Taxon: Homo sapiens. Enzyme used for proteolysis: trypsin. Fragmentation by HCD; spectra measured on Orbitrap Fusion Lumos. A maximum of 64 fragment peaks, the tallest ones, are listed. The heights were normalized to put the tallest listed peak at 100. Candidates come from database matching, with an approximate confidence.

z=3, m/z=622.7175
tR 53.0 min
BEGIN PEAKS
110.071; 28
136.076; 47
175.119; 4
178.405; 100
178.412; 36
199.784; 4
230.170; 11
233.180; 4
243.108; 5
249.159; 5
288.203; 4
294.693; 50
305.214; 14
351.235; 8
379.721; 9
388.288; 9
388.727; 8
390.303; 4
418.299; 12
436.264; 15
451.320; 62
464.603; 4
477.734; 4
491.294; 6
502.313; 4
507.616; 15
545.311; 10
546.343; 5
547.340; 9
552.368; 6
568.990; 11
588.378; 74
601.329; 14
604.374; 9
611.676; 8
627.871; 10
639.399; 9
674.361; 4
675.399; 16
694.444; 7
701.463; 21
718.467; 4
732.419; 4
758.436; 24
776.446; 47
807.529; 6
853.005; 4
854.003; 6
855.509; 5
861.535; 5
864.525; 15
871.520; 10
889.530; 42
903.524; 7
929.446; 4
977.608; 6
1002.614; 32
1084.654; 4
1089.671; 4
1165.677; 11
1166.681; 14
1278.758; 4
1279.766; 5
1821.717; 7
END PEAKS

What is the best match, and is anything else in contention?
#1 [+304.2071]-IEGATLLYIHK[+304.2071] (near certain)

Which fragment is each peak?
588.378 is y2, 451.320 is y1, 294.693 is y2(2+), 136.076 is Imm-Y, 776.446 is b5, 889.530 is b6, 1002.614 is b7, 110.071 is Imm-H, 758.436 is b5-18, 701.463 is y3, 675.399 is b4, 864.525 is y4, 1166.681 is b8 M+1, 305.214 is intact tag, 418.299 is b1, 1165.677 is b8, 871.520 is b6-18, 547.340 is b2, 351.235 is y3(2+), 977.608 is y5, 861.535 is a6, 1279.766 is b9 M+1, 390.303 is a1, 1278.758 is b9

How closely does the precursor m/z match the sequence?
The m/z should be 622.7163 in theory, so the error is +1.9 ppm.